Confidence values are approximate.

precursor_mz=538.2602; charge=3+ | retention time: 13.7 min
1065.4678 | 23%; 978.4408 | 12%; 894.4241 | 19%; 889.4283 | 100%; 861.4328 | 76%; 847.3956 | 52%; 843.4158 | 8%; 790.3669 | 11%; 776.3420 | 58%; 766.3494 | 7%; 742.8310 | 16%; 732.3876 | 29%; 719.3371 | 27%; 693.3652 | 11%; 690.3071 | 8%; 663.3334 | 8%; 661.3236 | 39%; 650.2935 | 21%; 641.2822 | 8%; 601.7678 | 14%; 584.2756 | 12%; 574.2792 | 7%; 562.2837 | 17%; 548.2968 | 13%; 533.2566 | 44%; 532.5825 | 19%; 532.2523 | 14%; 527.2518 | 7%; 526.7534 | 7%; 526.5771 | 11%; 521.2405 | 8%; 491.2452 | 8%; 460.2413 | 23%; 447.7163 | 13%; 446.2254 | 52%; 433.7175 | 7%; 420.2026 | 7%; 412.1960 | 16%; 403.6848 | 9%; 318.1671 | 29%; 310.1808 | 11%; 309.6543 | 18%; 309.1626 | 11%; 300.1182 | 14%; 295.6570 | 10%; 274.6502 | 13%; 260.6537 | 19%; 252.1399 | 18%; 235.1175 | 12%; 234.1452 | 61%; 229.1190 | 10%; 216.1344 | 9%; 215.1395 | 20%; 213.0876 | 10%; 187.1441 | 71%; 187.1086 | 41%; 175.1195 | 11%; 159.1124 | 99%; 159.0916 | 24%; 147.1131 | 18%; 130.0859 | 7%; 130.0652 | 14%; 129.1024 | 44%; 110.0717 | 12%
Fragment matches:
- 147.1131: y1
- 234.1452: y2
- 446.2254: y4
- 533.2566: y5
- 719.3371: y6
- 790.3669: y7
- 847.3956: y8
- 978.4408: y9
- 1065.4678: y10
- 601.7678: y11^2
- 650.2935: y12^2
- 742.8310: y14^2
- 548.2968: b5
- 274.6502: b5^2
- 318.1671: b6^2
- 412.1960: b8^2
- 894.4241: b9
- 447.7163: b9^2
- 584.2756: b11^2
- 690.3071: b13^2
- 129.1024: y1-18
- 130.0859: y1-17
- 216.1344: y2-18
- 641.2822: y12-18^2
- 309.1626: b6-18^2
- 309.6543: b6-17^2
- 403.6848: b8-17^2
- 532.2523: precursor-18^3
- 532.5825: precursor-17^3
- 213.0876: internal PD
- 235.1175: internal PH
- 300.1182: internal SPD
- 420.2026: internal ANPH
- 110.0717: immonium H
- 159.0916: immonium W
Candidates:
1. KANPHSMGAWSPDSK: 99%
Molecular formula: C69H105N21O22S
Bonds covered: 12 of 14
Protein: Isocitrate dehydrogenase [NADP] (Celly_0015, F0RFA8)
Residues: 154-168
Protein's organism: Cellulophaga lytica
Observed mass: 1611.759 Da
Residues whose order the peaks leave open: A2-N3, P12-D13

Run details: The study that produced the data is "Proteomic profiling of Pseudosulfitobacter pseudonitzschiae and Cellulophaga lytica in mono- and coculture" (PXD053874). The study covers Cellulophaga lytica and Pseudosulfitobacter pseudonitzschiae. Conditions of this sample: material: cells from agar colonies; medium: RMAR agar (1.2% agar). enzyme=trypsin. Instrument: Orbitrap Exploris 480, HCD.